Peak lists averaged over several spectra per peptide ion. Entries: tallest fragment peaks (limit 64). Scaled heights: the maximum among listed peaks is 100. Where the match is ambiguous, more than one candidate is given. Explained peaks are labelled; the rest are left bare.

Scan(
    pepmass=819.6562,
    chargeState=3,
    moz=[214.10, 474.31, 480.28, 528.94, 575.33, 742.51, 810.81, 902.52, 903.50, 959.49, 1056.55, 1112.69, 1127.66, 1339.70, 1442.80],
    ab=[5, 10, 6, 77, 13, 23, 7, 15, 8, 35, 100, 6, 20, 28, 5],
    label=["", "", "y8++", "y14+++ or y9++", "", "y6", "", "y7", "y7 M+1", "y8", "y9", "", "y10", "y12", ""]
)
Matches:
* FYDC[+57.0215]C[+57.0215]GAEDPDAPGC[+57.0215]TTDLHR, probability 0.90
Modifications: carbamidomethylation on C4, carbamidomethylation on C5 and carbamidomethylation on C15
Chemical formula: C100H145N29O38S3
Share of listed intensity explained: 87%
Bonds covered: 6 of 20
Stretches of unproven order: F1-D9, P10-D11, T16-R21

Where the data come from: Species of origin: Zea mays. Precursor fragmentation: HCD. The fragment scans are low resolution (about ±0.5 m/z).